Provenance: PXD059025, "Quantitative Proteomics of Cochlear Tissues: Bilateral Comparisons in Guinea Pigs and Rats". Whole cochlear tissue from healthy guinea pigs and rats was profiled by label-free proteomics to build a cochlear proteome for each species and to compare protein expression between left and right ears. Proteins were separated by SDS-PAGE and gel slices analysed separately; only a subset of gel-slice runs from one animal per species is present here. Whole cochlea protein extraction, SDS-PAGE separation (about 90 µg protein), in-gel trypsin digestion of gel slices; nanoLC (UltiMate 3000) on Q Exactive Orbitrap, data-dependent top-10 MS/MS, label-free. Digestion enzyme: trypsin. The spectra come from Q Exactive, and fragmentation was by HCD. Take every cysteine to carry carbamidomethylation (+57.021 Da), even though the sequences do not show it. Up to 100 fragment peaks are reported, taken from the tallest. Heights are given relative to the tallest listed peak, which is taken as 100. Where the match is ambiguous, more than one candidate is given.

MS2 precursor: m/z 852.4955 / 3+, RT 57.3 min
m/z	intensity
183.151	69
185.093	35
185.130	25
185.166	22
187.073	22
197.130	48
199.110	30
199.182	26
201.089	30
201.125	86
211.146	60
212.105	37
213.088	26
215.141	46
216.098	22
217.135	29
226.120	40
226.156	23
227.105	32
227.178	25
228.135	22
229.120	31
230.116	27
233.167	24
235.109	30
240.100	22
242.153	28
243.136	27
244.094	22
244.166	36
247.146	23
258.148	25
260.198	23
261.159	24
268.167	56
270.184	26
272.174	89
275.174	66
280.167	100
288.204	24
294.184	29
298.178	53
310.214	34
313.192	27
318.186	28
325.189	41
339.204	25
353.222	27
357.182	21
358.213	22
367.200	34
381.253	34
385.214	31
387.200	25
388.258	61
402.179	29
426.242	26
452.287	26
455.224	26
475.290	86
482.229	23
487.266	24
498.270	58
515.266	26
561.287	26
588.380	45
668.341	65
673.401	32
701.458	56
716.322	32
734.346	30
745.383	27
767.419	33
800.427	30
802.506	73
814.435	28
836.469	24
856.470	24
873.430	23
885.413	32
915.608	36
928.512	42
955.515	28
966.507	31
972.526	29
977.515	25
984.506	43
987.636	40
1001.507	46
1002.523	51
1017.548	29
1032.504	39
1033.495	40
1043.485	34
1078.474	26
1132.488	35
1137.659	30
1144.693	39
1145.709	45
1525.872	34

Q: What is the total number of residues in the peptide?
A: Peptide length = 25 residues.

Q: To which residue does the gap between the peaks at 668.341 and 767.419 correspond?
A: A gap of 99.078 fits valine (V), residue mass 99.068.

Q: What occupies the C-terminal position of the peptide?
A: Lysine, i.e. K.

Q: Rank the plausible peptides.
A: NPDKNVVFSPLSISAALTILSLGAK (confident)

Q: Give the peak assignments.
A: {"int(SPL-H2O)": 280.167, "y2-NH3": 201.125, "y5": 475.290, "y8": 802.506, "y3": 275.174, "b6": 668.341, "y4": 388.258, "y7": 701.458, "int(SPL)": 298.178, "b9": 1001.507, "y6": 588.380, "y12": 1144.693, "b2": 212.105, "b7": 767.419, "int(LGA)": 242.153, "int(NVV)": 313.192, "int(SAA)": 230.116, "b4": 455.224, "y3-NH3": 258.148}

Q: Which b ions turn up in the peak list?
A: b2, b4, b6, b7 and b9.

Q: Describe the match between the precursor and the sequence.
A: theoretical_mz=852.4863; error=+10.8 ppm.

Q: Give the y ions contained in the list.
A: y3, y4, y5, y6, y7, y8 and y12.